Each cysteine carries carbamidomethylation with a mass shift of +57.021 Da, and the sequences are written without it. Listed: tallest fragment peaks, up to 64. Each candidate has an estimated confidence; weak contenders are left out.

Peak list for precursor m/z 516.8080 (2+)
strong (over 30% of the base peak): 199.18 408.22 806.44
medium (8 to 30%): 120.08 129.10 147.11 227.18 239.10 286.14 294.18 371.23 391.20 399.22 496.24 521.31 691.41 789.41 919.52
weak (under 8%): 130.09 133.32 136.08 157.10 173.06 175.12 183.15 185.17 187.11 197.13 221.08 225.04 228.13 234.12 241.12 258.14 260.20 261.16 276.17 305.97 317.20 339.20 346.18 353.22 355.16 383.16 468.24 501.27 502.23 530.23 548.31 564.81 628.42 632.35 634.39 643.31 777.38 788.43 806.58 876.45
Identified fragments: 147.11 -> y1 +K; 294.18 -> y2 +F; 408.22 -> y3 +N; 521.31 -> y4 +I; 261.16 -> y4²⁺; 634.39 -> y5 +L; 691.41 -> y6 +G; 806.44 -> y7 +D; 919.52 -> y8 +L; 227.18 -> b2 +LL; 399.22 -> b4 +DG; 129.10 -> y1-H2O; 130.09 -> y1-NH3; 276.17 -> y2-H2O; 391.20 -> y3-NH3; 788.43 -> y7-H2O; 789.41 -> y7-NH3; 199.18 -> a2; 371.23 -> a4; 173.06 -> int DG; 228.13 -> int IN; 286.14 -> int LDG; 120.08 -> imm F
Interpretation: LLDGLINFK
Est. probability: 0.99
Mods: none
Formula: C49H81N11O13
Theoretical neutral mass: 1031.6015 Da
Matched intensity: 79%
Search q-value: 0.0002
Source protein: Spore coat protein CotB (cotB, Q18C29)
Taxon: Clostridioides difficile
Order not shown by the fragments: none

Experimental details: The sample was prepared from Clostridioides difficile 630. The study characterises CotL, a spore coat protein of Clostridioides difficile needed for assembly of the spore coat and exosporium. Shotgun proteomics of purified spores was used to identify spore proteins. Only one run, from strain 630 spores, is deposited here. Conditions of this sample: strain: 630; material: spores; extract: total spore proteins, urea 8 M. Cleavage enzyme: trypsin. Instrument = Q Exactive HF; fragmentation = HCD.